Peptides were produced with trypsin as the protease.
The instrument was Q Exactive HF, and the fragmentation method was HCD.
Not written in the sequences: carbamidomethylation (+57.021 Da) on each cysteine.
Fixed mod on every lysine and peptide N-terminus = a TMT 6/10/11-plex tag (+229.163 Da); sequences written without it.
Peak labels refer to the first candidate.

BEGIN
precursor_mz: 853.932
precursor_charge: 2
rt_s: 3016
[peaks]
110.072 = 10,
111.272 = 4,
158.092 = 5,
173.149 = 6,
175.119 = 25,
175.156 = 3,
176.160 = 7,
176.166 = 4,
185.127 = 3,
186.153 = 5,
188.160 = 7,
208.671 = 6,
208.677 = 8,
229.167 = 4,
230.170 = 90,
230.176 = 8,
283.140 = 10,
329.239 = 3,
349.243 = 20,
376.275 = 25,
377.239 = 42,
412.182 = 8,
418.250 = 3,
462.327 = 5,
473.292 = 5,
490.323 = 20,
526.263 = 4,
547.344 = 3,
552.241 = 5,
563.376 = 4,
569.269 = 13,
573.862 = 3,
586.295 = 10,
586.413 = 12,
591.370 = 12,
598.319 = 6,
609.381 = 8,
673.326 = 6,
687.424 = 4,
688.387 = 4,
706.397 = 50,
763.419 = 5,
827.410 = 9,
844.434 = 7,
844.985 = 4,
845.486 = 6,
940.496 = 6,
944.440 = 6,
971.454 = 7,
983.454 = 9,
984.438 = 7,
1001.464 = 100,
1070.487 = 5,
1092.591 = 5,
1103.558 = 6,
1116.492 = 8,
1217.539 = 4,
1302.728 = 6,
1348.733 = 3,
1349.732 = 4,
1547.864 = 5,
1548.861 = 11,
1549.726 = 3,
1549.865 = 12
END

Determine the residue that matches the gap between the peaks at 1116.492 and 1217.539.
Gap 101.047: threonine (T), residue mass 101.048.

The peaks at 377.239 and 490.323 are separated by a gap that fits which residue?
They sit 113.084 apart, and that matches leucine or isoleucine (L/I) (residue mass 113.084).

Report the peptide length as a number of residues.
Residues: 14.

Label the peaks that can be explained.
y1 175.119, y5 586.295, y6 673.326, y9 944.440, y10 1001.464, y11 1116.492, y12 1217.539, b1 377.239, b2 490.323, b3 591.370, b4 706.397, b5 763.419, y1-17 158.092, y5-17 569.269, y10-18 983.454, y10-17 984.438, b4-18 688.387, b9-18 1103.558, a1 349.243, a2 462.327, a3 563.376, PGQ internal 283.140, PGQE internal 412.182, intact tag 230.170

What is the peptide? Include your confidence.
{"FLTN(deam)GPSSSPGQER": "confident"}